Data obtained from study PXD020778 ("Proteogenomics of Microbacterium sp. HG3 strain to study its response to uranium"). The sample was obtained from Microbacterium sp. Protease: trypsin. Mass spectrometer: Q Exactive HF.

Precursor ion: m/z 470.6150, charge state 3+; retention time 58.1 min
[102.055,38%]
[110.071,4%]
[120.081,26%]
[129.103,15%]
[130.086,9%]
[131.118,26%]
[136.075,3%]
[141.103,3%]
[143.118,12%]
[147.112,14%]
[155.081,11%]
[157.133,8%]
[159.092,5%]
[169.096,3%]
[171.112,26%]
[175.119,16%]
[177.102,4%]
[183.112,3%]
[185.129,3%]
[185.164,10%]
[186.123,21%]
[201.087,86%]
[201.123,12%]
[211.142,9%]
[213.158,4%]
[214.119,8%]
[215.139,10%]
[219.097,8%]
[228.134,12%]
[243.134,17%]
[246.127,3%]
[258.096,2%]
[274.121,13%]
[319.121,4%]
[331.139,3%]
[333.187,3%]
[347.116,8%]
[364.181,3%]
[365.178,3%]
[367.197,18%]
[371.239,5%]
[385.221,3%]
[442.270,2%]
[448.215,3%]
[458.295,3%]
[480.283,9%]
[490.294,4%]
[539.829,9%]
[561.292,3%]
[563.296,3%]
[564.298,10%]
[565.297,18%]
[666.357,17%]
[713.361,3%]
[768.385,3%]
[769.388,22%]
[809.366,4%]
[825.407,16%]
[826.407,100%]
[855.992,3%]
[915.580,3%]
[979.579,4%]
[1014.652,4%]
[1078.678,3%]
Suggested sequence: RRPM(+15.99)IVPLVIEA
Chance of being right: 90%
Mods: oxidation on M4
Elemental formula: C63H112N18O16S
Calculated mass: 1408.8224 Da
Error: +0.5 ppm
Matched intensity: 21%
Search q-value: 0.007
Observed mass: 1408.823 Da
Assignments: 201.087: y2-H2O | 102.055: imm. E | 539.829: b9²⁺ | 219.097: y2 | 979.579: b8 | 490.294: b8²⁺ | 1014.652: b9-CH4SO | 915.580: b8-CH4SO | 385.221: b6²⁺